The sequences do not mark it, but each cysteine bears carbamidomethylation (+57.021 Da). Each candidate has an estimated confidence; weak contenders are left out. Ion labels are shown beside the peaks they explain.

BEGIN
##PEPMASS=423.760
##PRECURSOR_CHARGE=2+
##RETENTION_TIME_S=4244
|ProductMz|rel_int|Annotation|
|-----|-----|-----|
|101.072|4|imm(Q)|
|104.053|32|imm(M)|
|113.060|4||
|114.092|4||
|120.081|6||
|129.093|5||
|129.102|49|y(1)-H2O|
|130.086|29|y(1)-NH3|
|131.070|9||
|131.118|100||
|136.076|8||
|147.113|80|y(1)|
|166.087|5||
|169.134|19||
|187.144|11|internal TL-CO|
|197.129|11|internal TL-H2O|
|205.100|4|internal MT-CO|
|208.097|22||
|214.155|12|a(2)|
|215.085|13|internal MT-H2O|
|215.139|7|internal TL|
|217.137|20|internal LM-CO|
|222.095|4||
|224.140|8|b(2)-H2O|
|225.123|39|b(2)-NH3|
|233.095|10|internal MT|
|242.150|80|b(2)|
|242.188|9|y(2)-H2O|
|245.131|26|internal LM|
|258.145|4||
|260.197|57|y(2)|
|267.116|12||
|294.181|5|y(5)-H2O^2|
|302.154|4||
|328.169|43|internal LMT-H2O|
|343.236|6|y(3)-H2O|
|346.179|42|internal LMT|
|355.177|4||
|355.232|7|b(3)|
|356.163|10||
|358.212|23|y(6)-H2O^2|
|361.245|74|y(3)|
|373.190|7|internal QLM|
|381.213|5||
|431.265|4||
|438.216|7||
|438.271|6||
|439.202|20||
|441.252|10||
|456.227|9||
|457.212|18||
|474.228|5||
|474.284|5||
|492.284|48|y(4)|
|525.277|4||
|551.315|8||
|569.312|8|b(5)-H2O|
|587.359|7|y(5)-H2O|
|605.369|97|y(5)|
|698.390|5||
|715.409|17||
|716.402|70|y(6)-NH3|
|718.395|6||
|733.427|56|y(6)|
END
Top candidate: IQLMTLK [99%]
Modifications: none | Intensity explained: 74% | Bond coverage: 6 of 6 | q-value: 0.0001 | Protein: Uncharacterized protein (CHLRE_10g450450v5, A0A2K3DB52) | Residues: 462-468 | Organism: Chlamydomonas reinhardtii | Measured neutral mass: 845.505 Da

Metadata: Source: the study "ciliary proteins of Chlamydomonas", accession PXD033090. The sample was sourced from Chlamydomonas reinhardtii. Sample details: strain: 21gr (CC-1690, mt+); genotype: wild type; material: cilia. The peptides result from digestion with trypsin. Fragmentation: HCD; instrument: Q Exactive HF.